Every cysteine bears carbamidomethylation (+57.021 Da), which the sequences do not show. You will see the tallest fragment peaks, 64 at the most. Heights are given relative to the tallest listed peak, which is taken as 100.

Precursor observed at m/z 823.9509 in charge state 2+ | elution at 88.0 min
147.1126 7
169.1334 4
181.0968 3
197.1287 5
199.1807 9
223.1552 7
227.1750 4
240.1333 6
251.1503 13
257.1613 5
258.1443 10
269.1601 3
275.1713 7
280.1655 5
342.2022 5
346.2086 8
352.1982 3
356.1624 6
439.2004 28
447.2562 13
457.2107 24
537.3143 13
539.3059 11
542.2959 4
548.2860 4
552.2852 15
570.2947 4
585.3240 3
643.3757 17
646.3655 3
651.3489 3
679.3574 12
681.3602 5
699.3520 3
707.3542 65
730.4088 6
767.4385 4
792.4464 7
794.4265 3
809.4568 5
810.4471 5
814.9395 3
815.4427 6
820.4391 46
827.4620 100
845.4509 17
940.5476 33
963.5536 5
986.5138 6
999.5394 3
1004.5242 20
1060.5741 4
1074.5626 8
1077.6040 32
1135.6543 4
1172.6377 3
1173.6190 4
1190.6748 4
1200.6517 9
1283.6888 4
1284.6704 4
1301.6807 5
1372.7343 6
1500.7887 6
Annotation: 147.1126 (y1 +K) | 275.1713 (y2 +Q) | 346.2086 (y3 +A) | 447.2562 (y4 +T) | 643.3757 (y6 +PV) | 730.4088 (y7 +S) | 827.4620 (y8 +P) | 940.5476 (y9 +L) | 1077.6040 (y10 +H) | 539.3059 (y10^2) | 646.3655 (y12^2 +TI) | 356.1624 (b3 +(pyro)-QMI) | 457.2107 (b4 +T) | 570.2947 (b5 +I) | 707.3542 (b6 +H) | 820.4391 (b7 +L) | 1004.5242 (b9 +PS) | 1200.6517 (b11 +PV) | 1301.6807 (b12 +T) | 651.3489 (b12^2) | 1372.7343 (b13 +A) | 1500.7887 (b14 +Q) | 257.1613 (y2-H2O) | 258.1443 (y2-NH3) | 809.4568 (y8-H2O) | 1060.5741 (y10-NH3) | 439.2004 (b4-H2O) | 552.2852 (b5-H2O) | 986.5138 (b9-H2O) | 1283.6888 (b12-H2O) | 1284.6704 (b12-NH3) | 679.3574 (a6) | 792.4464 (a7) | 814.9395 (parent-H2O^2) | 815.4427 (parent-NH3^2) | 169.1334 (PV-CO internal) | 197.1287 (PV internal) | 223.1552 (IH-CO internal) | 251.1503 (IH internal) | 352.1982 (TIH internal)
What it could be:
1. (pyro)-QMITIHLPSPVTAQK: high
Modifications: cyclisation to pyroglutamate on the N-terminus | Monoisotopic mass: 1645.8862 Da | Mass error: +0.7 ppm | Cleavages seen: 11 of 14 | From protein: Elongation factor 2 (EEF2, P13639) | Neutral mass: 1645.887 Da | Order taken from the database: Q1-I3, P10-V11

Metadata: Derived from Homo sapiens. Conditions of this sample: strain: NB4; material: cells; medium: RPMI-1640; method: label-free nanoLC-MS/MS, Q Exactive, Top10 HCD. Note that fragmentation was by HCD.